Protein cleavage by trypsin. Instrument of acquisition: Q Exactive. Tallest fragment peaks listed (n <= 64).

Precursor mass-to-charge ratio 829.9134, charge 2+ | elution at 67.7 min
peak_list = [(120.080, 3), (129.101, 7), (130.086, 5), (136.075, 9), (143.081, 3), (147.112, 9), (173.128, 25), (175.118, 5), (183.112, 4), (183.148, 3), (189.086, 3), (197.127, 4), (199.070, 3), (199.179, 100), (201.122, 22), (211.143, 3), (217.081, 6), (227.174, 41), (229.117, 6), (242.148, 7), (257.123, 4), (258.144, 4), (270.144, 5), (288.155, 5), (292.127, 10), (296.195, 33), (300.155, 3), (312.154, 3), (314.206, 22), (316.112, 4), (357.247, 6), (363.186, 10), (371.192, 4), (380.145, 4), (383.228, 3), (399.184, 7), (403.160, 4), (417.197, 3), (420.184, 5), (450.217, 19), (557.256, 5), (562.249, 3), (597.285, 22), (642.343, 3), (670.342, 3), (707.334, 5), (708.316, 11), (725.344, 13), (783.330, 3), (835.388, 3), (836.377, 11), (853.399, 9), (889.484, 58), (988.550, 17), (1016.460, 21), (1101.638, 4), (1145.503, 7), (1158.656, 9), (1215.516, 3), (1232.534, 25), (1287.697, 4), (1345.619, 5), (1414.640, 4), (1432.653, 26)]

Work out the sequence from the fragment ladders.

Precursor record: m/z 829.9134 | charge 2+ | neutral mass 1657.812 Da.

y ladder as read from the C-terminus, with water plus a proton (19.018) as the base:
y1 147.112: +128.094 = K
y3 363.186: +216.074 = a gap that could be D + T, or E + S
y4 450.217: +87.031 = S
y5 597.285: +147.068 = F
y6 725.344: +128.059 = Q
y7 853.399: +128.055 = Q
y8 1016.460: +163.061 = Y
y9 1145.503: +129.043 = E
y10 1232.534: +87.031 = S
y11 1345.619: +113.085 = L/I
y12 1432.653: +87.034 = S
Spacing between the final y ion and MH+: 226.17 = maybe L/I + L/I

The b-ion series, read from the N-terminus, with a start of 1.007 (one proton):
b2 227.174: +226.167 = maybe L/I + L/I
b3 314.206: +87.032 = S

Partial sequence: <gap 226.167>SLSEYQQFS<gap 216.074>K. Leu and Ile weigh the same, so both are written L.

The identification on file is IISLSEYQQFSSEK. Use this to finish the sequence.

II accounts for the 226.167 gap (calc. 226.168).
SE accounts for the 216.074 gap (calc. 216.075).
Its calculated mass is 1657.820 Da, and the precursor gives 1657.812.

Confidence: 0.99
Fragment ions:
- 120.080: imm F
- 129.101: y1-H2O
- 130.086: y1-NH3
- 136.075: imm Y
- 147.112: y1
- 173.128: IS-CO internal
- 183.112: IS-H2O internal
- 189.086: SE-CO internal
- 199.070: SE-H2O internal
- 199.179: a2
- 201.122: IS internal
- 217.081: SE internal
- 227.174: b2
- 257.123: QQ internal
- 258.144: y2-H2O
- 270.144: SLS-H2O internal
- 288.155: SLS internal
- 292.127: YQ internal
- 296.195: b3-H2O
- 314.206: b3
- 363.186: y3
- 380.145: SEY internal
- 417.197: SLSE internal
- 420.184: YQQ internal
- 450.217: y4
- 597.285: y5
- 707.334: y6-H2O
- 708.316: y6-NH3
- 725.344: y6
- 835.388: y7-H2O
- 836.377: y7-NH3
- 853.399: y7
- 1016.460: y8
- 1145.503: y9
- 1215.516: y10-NH3
- 1232.534: y10
- 1345.619: y11
- 1414.640: y12-H2O
- 1432.653: y12